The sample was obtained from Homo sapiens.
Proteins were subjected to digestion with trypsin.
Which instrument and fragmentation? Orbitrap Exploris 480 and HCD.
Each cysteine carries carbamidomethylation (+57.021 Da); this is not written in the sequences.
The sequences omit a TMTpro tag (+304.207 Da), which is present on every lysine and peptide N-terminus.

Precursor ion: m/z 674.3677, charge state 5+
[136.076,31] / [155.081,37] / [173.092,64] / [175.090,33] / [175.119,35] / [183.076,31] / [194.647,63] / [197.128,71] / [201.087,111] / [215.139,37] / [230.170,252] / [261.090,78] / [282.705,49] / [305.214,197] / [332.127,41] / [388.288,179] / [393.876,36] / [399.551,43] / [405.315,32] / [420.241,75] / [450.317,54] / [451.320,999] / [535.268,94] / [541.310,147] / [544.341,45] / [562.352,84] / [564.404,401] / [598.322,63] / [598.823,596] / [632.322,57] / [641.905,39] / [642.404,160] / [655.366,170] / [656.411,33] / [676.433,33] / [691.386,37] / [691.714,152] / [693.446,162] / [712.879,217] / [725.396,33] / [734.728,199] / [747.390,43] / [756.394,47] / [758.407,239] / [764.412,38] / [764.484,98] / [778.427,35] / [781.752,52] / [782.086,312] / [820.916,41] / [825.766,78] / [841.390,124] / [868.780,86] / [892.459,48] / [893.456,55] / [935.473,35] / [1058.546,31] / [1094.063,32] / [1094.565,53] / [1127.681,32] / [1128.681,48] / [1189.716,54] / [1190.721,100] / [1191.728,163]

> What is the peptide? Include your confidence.
DDNKDIDSEKEAAMEAEIK
Estimated probability: 0.99

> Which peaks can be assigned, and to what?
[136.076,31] [unassigned] / [155.081,37] [unassigned] / [173.092,64] [internal EA-28] / [175.090,33] [unassigned] / [175.119,35] [unassigned] / [183.076,31] [internal EA-18] / [194.647,63] [unassigned] / [197.128,71] [unassigned] / [201.087,111] [internal EA] / [215.139,37] [unassigned] / [230.170,252] [unassigned] / [261.090,78] [internal ME] / [282.705,49] [y2^2+] / [305.214,197] [tag ion] / [332.127,41] [internal AME] / [388.288,179] [unassigned] / [393.876,36] [unassigned] / [399.551,43] [unassigned] / [405.315,32] [unassigned] / [420.241,75] [b1] / [450.317,54] [unassigned] / [451.320,999] [y1] / [535.268,94] [b2] / [541.310,147] [b4^2+] / [544.341,45] [internal EK-18] / [562.352,84] [internal EK] / [564.404,401] [y2] / [598.322,63] [unassigned] / [598.823,596] [b5^2+] / [632.322,57] [unassigned] / [641.905,39] [unassigned] / [642.404,160] [unassigned] / [655.366,170] [b6^2+] / [656.411,33] [unassigned] / [676.433,33] [unassigned] / [691.386,37] [unassigned] / [691.714,152] [b10^3+] / [693.446,162] [y3] / [712.879,217] [b7^2+] / [725.396,33] [unassigned] / [734.728,199] [b11^3+] / [747.390,43] [b8-18^2+] / [756.394,47] [b8^2+] / [758.407,239] [b12^3+] / [764.412,38] [internal DSEK] / [764.484,98] [y4] / [778.427,35] [internal SEKE] / [781.752,52] [unassigned] / [782.086,312] [b13^3+] / [820.916,41] [b9^2+] / [825.766,78] [b14^3+] / [841.390,124] [unassigned] / [868.780,86] [b15^3+] / [892.459,48] [b16^3+] / [893.456,55] [unassigned] / [935.473,35] [b17^3+] / [1058.546,31] [unassigned] / [1094.063,32] [unassigned] / [1094.565,53] [unassigned] / [1127.681,32] [unassigned] / [1128.681,48] [unassigned] / [1189.716,54] [unassigned] / [1190.721,100] [unassigned] / [1191.728,163] [unassigned]

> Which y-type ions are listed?
y1, y2, y3 and y4.

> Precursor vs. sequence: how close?
Computed m/z 674.3667, giving +1.5 ppm error.

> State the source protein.
Transcription elongation regulator 1 (TCERG1, O14776), residues 631 to 649.

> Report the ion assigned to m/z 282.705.
The ion at m/z 282.705 is y2^2+, corresponding to the last 2 residues (IK), charge 2+.